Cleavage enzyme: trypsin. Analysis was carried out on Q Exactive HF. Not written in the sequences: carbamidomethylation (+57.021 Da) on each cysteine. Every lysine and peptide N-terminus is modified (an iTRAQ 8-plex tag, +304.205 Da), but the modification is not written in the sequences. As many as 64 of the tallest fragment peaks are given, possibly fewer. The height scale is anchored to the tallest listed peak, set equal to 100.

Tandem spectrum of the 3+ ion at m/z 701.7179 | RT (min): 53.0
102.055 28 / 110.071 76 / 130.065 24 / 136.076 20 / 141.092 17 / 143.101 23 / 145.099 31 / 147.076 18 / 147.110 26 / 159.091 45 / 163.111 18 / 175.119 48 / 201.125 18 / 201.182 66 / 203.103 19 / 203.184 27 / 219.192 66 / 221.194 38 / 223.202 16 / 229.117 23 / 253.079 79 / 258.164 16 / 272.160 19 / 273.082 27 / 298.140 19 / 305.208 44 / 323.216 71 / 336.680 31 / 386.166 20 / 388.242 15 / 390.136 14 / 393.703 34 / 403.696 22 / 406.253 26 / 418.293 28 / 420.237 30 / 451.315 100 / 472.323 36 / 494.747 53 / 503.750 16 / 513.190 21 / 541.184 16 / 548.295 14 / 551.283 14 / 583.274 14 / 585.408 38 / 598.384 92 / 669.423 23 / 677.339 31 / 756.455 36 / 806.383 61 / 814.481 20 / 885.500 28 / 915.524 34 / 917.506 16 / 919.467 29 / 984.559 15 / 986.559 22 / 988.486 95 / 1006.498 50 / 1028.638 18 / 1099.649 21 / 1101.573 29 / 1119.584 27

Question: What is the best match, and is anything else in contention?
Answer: DQEELSIVESAFK, confident

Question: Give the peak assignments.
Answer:
mz,ion
102.055,imm E
420.237,b1
451.315,y1
548.295,b2
598.384,y2
669.423,y3
677.339,b3
756.455,y4
806.383,b4
885.500,y5
919.467,b5
984.559,y6
988.486,b6-H2O
1006.498,b6
1101.573,b7-H2O
1119.584,b7

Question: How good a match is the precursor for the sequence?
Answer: Calculated m/z 701.7192 implies an error of -1.8 ppm.